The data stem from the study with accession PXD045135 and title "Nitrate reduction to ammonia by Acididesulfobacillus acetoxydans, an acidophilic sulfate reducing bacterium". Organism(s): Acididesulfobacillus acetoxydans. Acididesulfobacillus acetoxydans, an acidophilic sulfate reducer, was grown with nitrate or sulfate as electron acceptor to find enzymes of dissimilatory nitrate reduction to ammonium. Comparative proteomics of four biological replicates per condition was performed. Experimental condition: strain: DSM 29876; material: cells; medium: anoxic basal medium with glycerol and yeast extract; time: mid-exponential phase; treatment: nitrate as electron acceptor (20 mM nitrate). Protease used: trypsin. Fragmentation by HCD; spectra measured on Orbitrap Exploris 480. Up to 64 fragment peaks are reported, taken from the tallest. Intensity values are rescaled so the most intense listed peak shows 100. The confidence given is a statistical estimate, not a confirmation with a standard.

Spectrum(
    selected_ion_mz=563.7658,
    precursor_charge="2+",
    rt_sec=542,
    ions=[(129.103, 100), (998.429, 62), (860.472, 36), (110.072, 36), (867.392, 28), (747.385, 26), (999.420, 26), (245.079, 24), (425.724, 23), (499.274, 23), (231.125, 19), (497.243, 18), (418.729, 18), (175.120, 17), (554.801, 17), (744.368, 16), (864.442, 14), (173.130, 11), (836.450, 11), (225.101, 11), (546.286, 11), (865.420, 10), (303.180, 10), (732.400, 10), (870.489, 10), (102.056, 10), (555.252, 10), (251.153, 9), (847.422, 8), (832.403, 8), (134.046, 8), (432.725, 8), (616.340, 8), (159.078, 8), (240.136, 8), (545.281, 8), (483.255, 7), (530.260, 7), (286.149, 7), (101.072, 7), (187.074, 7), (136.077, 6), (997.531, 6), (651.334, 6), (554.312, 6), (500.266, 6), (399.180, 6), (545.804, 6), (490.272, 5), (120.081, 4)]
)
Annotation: 134.046 y1, 867.392 y7, 998.429 y8, 545.281 b4, 864.442 b7, 432.725 b7^2, 497.243 b8^2, 245.079 y2-18, 847.422 b7-17, 836.450 a7, 555.252 precursor-17^2, 102.056 immonium E, 136.077 immonium Y
Leading candidate: KMERYGVED
ID confidence: confident, 99%
Modified residues: none
Chemical formula: C47H75N13O17S
Calculated mass: 1125.5125 Da
Share of listed intensity explained: 28%
Bonds covered: 5 of 8
Taxon: Acididesulfobacillus acetoxydans
Measured neutral mass: 1125.517 Da